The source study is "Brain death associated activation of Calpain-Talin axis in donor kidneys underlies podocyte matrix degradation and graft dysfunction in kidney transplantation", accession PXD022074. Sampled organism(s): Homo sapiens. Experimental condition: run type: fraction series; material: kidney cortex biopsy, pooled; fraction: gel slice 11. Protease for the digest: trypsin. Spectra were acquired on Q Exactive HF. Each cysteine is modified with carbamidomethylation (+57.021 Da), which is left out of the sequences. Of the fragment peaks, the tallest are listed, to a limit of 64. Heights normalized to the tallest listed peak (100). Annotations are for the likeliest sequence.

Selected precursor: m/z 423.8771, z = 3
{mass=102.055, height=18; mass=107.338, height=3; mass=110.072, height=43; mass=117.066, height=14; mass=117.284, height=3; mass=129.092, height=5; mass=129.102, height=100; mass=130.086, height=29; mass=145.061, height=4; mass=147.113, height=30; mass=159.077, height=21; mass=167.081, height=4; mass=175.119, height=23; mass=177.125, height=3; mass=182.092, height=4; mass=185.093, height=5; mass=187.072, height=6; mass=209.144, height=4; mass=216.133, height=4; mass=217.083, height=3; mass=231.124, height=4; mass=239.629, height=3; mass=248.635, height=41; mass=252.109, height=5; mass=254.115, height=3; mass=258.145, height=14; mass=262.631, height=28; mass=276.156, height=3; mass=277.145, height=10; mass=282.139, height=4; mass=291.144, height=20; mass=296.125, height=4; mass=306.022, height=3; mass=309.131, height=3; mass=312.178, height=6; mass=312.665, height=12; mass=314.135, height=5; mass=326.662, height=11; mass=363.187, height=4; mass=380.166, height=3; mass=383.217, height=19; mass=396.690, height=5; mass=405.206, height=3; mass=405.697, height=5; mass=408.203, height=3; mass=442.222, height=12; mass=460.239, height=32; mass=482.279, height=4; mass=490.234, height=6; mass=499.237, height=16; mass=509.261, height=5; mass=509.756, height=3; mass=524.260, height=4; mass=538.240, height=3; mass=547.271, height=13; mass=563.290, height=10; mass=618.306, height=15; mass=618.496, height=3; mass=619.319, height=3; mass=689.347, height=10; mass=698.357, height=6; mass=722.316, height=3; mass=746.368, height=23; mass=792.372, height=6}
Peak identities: 129.102 = y1-H2O, 110.072 = imm H, 460.239 = y4, 147.113 = y1, 130.086 = y1-NH3, 262.631 = b6²⁺, 746.368 = y8, 159.077 = internal-AS, 291.144 = b7²⁺, 102.055 = imm E, 499.237 = y11²⁺, 618.306 = y6, 258.145 = y2-H2O, 117.066 = a2, 547.271 = y5, 442.222 = y9²⁺, 326.662 = b8²⁺, 563.290 = y12²⁺, 689.347 = y7, 792.372 = b10-H2O, 490.234 = y11-H2O²⁺, 405.697 = b10²⁺, 396.690 = b10-H2O²⁺, 185.093 = internal-SP, 314.135 = internal-PSE, 252.109 = internal-GGH, 363.187 = y3, 282.139 = b7-H2O²⁺, 216.133 = internal-SK, 524.260 = b6, 145.061 = b2, 167.081 = internal-SP-H2O, 296.125 = internal-PSE-H2O, 276.156 = y2, 309.131 = internal-GGHG, 217.083 = internal-SE
Proposed peptide: GSKGGHGAASPSEK [99%]
Modifications: none
Chemical formula: C51H84N18O20
Share of listed intensity explained: 73%
Organism: Homo sapiens
Neutral mass: 1268.609 Da